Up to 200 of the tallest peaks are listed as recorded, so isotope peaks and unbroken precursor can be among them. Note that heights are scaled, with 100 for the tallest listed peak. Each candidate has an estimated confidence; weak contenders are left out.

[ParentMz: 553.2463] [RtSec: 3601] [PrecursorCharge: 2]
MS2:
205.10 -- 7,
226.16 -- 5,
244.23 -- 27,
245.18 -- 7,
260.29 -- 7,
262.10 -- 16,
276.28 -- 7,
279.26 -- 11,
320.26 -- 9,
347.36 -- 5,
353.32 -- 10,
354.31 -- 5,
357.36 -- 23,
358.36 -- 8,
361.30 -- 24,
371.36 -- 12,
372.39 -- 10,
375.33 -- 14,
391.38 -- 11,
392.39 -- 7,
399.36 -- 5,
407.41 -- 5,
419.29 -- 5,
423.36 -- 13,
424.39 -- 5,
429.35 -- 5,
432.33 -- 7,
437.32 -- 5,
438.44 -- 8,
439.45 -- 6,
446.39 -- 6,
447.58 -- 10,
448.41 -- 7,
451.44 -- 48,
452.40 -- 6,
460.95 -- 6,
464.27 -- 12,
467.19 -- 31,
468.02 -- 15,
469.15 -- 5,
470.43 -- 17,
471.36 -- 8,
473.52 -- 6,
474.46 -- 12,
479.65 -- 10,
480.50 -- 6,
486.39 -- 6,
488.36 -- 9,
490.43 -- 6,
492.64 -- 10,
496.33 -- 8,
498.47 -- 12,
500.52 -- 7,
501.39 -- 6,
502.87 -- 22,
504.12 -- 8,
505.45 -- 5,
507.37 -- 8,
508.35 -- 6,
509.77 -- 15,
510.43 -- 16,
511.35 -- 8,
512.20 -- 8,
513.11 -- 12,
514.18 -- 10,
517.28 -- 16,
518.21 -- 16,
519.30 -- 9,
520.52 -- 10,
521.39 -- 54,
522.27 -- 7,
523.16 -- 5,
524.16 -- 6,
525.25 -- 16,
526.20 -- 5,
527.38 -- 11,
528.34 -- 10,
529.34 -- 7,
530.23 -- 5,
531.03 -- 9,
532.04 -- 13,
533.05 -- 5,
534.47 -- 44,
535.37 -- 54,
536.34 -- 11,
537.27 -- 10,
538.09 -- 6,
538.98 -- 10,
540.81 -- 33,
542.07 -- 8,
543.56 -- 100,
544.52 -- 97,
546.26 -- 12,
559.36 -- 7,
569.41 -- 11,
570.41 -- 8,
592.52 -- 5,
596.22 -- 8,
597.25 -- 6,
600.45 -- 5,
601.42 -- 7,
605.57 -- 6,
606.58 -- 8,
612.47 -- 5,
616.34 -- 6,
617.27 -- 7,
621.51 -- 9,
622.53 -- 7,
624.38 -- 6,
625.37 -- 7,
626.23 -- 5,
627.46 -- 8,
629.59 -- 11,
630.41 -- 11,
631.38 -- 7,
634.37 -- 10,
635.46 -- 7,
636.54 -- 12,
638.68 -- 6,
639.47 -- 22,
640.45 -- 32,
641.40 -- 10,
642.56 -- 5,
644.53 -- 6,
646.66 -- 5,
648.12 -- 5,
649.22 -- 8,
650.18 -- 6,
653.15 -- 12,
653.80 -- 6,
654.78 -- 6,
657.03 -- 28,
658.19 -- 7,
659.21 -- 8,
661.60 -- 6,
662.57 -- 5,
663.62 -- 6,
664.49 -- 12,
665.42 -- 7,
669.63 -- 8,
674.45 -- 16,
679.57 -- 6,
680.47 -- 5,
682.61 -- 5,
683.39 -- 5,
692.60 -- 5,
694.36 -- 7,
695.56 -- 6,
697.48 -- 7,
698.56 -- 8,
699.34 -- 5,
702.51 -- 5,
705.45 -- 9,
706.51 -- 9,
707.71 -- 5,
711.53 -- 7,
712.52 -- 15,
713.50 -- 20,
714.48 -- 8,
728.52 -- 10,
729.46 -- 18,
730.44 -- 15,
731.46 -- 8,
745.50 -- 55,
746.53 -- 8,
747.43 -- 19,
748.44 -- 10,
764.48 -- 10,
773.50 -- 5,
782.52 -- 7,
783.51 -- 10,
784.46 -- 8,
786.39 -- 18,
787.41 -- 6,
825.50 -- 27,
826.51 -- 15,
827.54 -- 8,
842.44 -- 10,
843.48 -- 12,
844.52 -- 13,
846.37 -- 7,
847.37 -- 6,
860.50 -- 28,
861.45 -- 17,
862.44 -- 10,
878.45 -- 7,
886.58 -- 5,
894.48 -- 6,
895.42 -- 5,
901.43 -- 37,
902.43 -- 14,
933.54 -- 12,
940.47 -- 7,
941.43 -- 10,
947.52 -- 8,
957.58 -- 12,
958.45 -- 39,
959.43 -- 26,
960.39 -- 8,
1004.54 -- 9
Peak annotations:
| m/z | ion |
|---|---|
| 205.10 | b2 |
| 260.29 | y2 |
| 320.26 | b3 or y5^2+ |
| 423.36 | y3 |
| 424.39 | y3 M+1 |
| 451.44 | y7^2+ |
| 467.19 | b4 |
| 596.22 | b5 |
| 786.39 | y6 |
| 787.41 | y6 M+1 |
| 846.37 | b7 |
| 901.43 | y7 |
| 902.43 | y7 M+1 |
| 940.47 | y8-18 |
| 941.43 | b8-18 or y8-17 |
| 958.45 | y8 |
Leading candidate: FGDM(ox)ESYLK (confidence 99%)
Monoisotopic mass: 1104.4798 Da
Precursor error: -1.6 ppm
Intensity explained: 11%
Bond coverage: 7 of 8

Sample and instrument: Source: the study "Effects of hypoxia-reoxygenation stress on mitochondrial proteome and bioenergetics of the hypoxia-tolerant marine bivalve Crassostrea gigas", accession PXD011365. This one is from Magallana gigas. The sample: material: gill mitochondria; extract: phosphoprotein-enriched mitochondrial proteins. The proteins were cleaved with trypsin. Fragmentation type: CID. Fragments were measured at unit resolution, so match them within 0.5 m/z.